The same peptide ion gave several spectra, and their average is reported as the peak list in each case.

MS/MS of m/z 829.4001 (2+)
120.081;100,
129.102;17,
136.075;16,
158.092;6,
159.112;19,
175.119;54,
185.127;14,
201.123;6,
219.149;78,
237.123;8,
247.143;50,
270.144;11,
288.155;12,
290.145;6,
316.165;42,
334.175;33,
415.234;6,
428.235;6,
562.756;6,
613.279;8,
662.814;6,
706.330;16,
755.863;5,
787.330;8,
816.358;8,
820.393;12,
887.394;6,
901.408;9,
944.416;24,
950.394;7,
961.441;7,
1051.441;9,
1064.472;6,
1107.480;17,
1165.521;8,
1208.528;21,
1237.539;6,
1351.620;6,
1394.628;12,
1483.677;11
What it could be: {"FVSVTYGANSGERDR": "99%"}
Formula: C70H108N22O25; Protein match: 5,10-methylenetetrahydrofolate reductase (metF, P0AEZ1); Position in protein: 55-69; Residues whose order the peaks leave open: G7-R13
Peak annotations:
ion	m/z
immonium F	120.08
immonium Y	136.08
y(1)-NH3	158.09
y(1)	175.12
int. VT	201.12
a(2)	219.15
b(2)	247.14
int. SVT-H2O	270.14
int. SVT	288.16
y(2)	290.15
b(3)-H2O	316.17
b(3)	334.18
b(4)-H2O	415.23
y(3)-H2O	428.24
y(10) 2+	562.76
y(11) 2+	613.28
y(12) 2+	662.81
y(13) 2+	706.33
y(14) 2+	755.86
y(7)-NH3	816.36
parent-H2O 2+	820.39
y(8)-NH3	887.39
y(9)-NH3	944.42
y(9)	961.44
y(10)-NH3	1107.48
y(11)-NH3	1208.53
b(13)-NH3	1351.62
y(13)-NH3	1394.63
b(14)	1483.68

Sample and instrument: The biological material was derived from Escherichia coli. For these spectra the fragmentation method was HCD.